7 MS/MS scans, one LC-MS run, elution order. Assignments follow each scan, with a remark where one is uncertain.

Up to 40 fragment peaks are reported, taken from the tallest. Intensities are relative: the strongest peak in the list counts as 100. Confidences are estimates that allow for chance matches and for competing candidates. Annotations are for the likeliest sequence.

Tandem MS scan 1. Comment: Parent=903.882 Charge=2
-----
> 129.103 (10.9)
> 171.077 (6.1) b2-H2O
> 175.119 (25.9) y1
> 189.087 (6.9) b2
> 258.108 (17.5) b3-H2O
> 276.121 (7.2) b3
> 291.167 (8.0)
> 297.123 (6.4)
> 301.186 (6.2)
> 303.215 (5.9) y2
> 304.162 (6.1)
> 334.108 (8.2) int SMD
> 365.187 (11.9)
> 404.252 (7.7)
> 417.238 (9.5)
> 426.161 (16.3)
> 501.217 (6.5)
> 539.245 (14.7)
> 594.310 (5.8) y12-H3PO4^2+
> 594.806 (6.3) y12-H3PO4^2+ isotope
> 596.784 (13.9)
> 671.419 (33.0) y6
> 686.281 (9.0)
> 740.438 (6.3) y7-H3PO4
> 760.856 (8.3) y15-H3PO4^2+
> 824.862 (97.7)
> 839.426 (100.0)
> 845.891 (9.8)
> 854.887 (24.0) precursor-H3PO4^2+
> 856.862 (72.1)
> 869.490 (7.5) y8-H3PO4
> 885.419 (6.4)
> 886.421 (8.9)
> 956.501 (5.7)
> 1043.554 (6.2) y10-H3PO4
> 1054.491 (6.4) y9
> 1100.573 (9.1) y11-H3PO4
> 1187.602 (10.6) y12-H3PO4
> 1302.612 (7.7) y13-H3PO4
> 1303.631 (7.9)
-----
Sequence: STSMDSGSSES[+79.9663]PASLKR
Posterior probability: 0.98
Next best: nothing close
PTMs: phosphorylation on S11
Share of listed intensity explained: 32%

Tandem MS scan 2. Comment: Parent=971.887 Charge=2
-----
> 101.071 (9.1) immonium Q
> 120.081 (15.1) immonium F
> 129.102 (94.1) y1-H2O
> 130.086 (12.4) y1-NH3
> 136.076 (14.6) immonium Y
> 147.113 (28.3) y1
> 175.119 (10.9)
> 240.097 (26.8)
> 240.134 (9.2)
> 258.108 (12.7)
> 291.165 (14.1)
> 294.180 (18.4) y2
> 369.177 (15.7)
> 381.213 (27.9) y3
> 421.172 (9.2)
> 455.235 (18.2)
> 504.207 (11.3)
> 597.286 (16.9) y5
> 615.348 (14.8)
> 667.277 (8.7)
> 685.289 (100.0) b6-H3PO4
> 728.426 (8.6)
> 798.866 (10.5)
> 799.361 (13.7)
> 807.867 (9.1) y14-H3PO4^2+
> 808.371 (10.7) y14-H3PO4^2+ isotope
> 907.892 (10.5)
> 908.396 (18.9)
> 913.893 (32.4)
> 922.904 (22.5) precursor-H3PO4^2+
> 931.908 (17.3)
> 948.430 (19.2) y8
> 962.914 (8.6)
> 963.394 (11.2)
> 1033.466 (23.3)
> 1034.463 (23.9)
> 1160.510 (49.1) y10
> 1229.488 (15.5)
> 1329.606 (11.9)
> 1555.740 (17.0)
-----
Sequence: DDQRST[+79.9663]PDSTYSESFK
Posterior probability: 0.65
Next best: DDQRS[+79.9663]TPDSTYSESFK, 0.25
The fragments leave the site open.

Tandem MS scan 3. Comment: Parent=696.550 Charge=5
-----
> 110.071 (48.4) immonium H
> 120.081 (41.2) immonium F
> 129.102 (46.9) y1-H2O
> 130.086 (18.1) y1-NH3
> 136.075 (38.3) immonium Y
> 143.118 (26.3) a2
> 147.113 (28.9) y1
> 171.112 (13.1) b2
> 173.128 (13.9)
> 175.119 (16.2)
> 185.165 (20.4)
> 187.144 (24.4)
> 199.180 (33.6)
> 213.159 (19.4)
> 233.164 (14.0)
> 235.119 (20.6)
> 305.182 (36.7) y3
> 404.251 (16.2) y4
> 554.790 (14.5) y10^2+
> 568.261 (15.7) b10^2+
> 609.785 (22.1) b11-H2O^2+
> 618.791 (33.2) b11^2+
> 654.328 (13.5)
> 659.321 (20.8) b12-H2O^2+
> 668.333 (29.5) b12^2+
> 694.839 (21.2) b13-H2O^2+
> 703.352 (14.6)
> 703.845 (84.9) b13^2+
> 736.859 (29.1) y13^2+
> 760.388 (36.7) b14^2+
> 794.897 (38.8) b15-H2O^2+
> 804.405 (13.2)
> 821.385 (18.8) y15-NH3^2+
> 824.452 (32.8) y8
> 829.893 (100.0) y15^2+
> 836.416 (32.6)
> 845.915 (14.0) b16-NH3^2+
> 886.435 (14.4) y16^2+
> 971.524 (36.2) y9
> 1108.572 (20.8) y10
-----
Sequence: GLSN[+0.9840]HFQVNHTVALSTIGESNYHFGVTYVGTK
Posterior probability: 0.45
Next best: GLSNHFQVN[+0.9840]HTVALSTIGESNYHFGVTYVGTK, 0.30; GLSNHFQ[+0.9840]VNHTVALSTIGESNYHFGVTYVGTK, 0.10; another sequence or form, 0.15
The fragments leave the site open.

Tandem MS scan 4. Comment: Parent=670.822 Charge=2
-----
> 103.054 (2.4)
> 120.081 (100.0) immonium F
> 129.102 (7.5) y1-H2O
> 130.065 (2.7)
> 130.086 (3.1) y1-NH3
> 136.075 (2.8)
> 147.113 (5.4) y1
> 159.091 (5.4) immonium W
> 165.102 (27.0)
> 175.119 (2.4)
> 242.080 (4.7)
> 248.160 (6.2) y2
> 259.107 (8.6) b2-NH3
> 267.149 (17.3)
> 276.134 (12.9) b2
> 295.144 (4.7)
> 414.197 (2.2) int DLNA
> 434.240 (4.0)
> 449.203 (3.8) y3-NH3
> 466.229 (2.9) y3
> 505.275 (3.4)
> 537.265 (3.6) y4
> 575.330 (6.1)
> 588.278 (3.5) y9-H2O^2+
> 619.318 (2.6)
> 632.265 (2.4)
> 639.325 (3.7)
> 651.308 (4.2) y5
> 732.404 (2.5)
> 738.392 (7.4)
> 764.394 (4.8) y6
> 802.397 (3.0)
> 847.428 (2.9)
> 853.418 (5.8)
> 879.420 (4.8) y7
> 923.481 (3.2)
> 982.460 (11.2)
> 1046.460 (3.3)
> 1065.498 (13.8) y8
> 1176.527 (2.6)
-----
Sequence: FQWDLNAW[+31.9898]TK
Posterior probability: 0.85
Next best: another sequence or form, 0.15
PTMs: dioxidation on W8
Share of listed intensity explained: 60%

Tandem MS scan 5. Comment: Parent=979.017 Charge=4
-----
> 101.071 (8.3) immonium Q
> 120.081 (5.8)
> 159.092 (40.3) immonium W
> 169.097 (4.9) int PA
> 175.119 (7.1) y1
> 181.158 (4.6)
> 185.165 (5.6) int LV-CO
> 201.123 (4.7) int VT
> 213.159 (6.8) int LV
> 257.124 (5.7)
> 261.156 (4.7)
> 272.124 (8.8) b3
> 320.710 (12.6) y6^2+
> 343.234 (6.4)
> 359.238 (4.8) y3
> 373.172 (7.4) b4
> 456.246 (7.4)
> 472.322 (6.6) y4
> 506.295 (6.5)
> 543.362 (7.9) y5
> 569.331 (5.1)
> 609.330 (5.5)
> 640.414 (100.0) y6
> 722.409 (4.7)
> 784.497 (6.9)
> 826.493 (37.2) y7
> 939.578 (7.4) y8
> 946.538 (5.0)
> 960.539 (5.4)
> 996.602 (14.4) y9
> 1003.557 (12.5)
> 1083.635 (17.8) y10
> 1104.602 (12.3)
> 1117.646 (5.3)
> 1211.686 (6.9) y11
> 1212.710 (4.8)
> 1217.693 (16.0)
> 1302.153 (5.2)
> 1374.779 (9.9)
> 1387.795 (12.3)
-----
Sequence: GDVTDTEQLAQEM[+15.9949]LIISHHPSLVAVQSGLWPALLAR as its M+1 isotope
Posterior probability: 0.85
Next best: another sequence or form, 0.15
PTMs: oxidation on M13
Share of listed intensity explained: 67%

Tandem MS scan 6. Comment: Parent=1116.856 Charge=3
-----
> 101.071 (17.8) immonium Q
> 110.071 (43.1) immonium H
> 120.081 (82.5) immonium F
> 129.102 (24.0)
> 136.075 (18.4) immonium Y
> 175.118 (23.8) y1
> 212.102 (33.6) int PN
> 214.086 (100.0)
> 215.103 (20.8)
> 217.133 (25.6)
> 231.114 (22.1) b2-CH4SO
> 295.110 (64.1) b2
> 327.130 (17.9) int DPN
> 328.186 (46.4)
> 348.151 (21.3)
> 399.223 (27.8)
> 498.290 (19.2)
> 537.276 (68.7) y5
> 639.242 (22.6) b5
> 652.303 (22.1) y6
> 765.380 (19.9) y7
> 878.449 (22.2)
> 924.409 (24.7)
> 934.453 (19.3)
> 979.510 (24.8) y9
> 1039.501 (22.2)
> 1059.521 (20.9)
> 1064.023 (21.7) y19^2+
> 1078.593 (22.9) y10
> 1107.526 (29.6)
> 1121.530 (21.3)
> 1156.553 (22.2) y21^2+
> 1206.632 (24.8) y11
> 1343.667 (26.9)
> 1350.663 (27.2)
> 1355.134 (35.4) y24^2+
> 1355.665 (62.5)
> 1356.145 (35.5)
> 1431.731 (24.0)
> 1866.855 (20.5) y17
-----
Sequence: FM[+15.9949]QTDPNWANFLYDASSHQVTLLDFGASR as its M+1 isotope
Posterior probability: 0.90
Next best: nothing close
PTMs: oxidation on M2
Share of listed intensity explained: 50%

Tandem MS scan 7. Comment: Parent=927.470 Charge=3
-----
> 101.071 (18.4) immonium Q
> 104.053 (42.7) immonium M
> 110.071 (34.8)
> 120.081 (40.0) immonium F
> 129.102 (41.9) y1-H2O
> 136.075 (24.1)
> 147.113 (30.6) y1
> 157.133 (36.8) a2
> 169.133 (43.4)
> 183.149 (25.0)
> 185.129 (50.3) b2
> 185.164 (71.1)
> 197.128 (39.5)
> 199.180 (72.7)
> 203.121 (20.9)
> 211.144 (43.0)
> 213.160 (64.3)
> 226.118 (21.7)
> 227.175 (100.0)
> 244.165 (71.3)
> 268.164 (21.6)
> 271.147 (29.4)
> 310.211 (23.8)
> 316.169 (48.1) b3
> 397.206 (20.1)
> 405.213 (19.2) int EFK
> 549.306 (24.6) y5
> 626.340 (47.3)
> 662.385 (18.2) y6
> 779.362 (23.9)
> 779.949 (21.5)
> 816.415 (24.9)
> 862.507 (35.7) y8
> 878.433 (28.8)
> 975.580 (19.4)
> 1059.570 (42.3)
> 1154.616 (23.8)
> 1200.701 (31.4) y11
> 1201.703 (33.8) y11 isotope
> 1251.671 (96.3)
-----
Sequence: ALMVEWTDEFKN[+0.9840]DPQLSLISAMIK
Posterior probability: 0.65
Next best: ALMVEWTDEFKNDPQLSLISAMIK as its M+1 isotope, 0.15; another sequence or form, 0.20

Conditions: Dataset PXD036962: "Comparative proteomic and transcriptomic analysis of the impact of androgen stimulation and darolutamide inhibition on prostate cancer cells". Derived from Homo sapiens. The sample: strain: VCaP; material: prostate cancer cell line. Enzyme: trypsin. How were the spectra acquired? On Q Exactive Plus, using HCD.